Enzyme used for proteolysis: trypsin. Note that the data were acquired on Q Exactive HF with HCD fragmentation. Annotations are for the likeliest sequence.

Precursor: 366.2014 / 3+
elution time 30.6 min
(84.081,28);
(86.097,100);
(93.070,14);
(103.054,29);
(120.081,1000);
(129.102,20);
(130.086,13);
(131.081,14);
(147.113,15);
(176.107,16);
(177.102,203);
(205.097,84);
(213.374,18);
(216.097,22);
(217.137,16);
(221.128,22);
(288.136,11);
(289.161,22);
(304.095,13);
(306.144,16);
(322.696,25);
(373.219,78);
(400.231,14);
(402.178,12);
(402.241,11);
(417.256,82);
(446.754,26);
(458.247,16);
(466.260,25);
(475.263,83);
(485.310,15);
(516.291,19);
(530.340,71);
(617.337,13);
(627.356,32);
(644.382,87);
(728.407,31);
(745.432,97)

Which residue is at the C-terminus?
K (lysine).

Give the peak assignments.
147.11 is y1, 417.26 is y3, 530.34 is y4, 644.38 is y5, 322.70 is y5++, 745.43 is y6, 373.22 is y6++, 446.75 is y7++, 475.26 is y8++, 205.10 is b2, 129.10 is y1-H2O, 130.09 is y1-NH3, 400.23 is y3-NH3, 627.36 is y5-NH3, 728.41 is y6-NH3, 466.26 is y8-H2O++, 177.10 is a2, 216.10 is internal TN, 288.14 is internal GFT-H2O, 306.14 is internal GFT, 84.08 is imm K-NH3, 86.10 is imm L/I, 120.08 is imm F

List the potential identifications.
FGFTNINRK 99%